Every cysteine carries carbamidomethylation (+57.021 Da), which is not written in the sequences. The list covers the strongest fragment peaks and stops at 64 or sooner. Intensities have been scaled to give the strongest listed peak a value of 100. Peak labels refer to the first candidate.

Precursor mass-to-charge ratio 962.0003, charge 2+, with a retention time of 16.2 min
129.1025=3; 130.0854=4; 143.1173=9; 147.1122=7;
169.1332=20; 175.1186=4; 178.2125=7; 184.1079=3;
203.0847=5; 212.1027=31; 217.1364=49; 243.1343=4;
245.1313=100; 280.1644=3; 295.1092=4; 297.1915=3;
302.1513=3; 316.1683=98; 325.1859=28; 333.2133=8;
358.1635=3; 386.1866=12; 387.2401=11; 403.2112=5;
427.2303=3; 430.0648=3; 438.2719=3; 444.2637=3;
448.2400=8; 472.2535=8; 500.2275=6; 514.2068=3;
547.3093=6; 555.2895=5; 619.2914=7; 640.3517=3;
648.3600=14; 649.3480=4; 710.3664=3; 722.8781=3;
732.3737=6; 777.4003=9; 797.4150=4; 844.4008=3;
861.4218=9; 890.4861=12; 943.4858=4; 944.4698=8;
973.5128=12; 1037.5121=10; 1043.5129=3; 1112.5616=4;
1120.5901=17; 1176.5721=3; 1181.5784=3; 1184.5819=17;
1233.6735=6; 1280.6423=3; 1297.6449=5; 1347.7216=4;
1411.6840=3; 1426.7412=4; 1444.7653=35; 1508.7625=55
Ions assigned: 147.11 y1 +K, 333.21 y3 +SV, 448.24 y4 +D, 547.31 y5 +V, 648.36 y6 +T, 777.40 y7 +E, 890.49 y8 +L, 1037.51 y9 +M[Oxidation], 1184.58 y10 +F, 649.35 y11++ +L, 1508.76 y13 +PN, 245.13 b2 +LM, 316.17 b3 +A, 129.10 y1-H2O, 130.09 y1-NH3, 973.51 y9-CH4SO, 1120.59 y10-CH4SO, 1233.67 y11-CH4SO, 1280.64 y11-NH3, 1347.72 y12-CH4SO, 1444.77 y13-CH4SO, 217.14 a2, 184.11 int PN-CO, 203.08 int MA, 212.10 int PN, 243.13 int LE, 295.11 int FM[Oxidation], 302.15 int MAV, 325.19 int PNL, 472.25 int PNLF, 619.29 int PNLFM[Oxidation], 732.37 int PNLFM[Oxidation]L
First choice: LMAVPNLFM[Oxidation]LETVDSVK
Confidence: 99%
PTMs: oxidation on M9; Elemental formula: C86H143N19O26S2; Calculated mass: 1921.9893 Da; Error: -1.7 ppm; Cleavages seen: 13 of 16; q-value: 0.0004; Order taken from the database: L1-M2, P5-N6, S15-V16

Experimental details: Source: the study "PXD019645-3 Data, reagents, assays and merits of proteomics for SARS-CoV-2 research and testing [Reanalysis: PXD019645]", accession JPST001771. The sample: material: cells. The enzyme used for digestion was trypsin. Run on Orbitrap Fusion Lumos.